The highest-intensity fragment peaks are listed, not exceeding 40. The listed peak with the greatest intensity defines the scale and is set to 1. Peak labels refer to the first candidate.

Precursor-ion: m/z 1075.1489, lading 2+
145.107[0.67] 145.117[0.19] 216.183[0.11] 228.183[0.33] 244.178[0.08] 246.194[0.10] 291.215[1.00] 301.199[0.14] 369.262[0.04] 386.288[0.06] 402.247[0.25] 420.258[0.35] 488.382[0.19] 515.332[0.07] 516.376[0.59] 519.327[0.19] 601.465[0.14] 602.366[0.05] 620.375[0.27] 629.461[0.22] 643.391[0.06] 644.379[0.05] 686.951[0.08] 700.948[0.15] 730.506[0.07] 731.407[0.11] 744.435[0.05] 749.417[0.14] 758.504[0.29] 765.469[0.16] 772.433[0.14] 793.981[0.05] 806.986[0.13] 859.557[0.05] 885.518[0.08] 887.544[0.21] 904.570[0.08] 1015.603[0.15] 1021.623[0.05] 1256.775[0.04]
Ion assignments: y1 at 291.215, y2 at 420.258, y3 at 519.327, y4 at 620.375, y5 at 749.417, y6 at 1021.623, b1 at 244.178, b2 at 516.376, b3 at 629.461, b4 at 758.504, b5 at 887.544, b6 at 1015.603, b8^2 at 700.948, b9^2 at 765.469, y2-H2O at 402.247, y4-H2O at 602.366, y5-H2O at 731.407, b10-H2O^2 at 806.986, a1 at 216.183, a2 at 488.382, a3 at 601.465, a4 at 730.506, a5 at 859.557, int(K(itraq4)L) at 386.288, int(K(itraq4)LE) at 515.332, int(EQLK(itraq4)) at 643.391, int(K(itraq4)LEE) at 644.379
Sequence: (itraq4)-VK(itraq4)LEEQLK(itraq4)ETVEK(itraq4) (99%)
PTMs: an iTRAQ 4-plex tag on the N-terminus, an iTRAQ 4-plex tag on K2, an iTRAQ 4-plex tag on K8 and an iTRAQ 4-plex tag on K13
Calculated monoisotopic mass: 2148.2853 Da
Precursor error: -0.9 ppm
Source protein: GrpE protein homolog 1, mitochondrial (GRPEL1, Q9HAV7)
Order not fixed by the main ion series: none

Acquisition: Species of origin: Homo sapiens. Recorded for this sample: strain: HCT116; material: cells; health: colorectal cancer; itraq mix: metastatic clone (116, 117) vs non-metastatic parent clone (114, 115). The peptides result from digestion with trypsin. Instrument = LTQ Orbitrap Velos.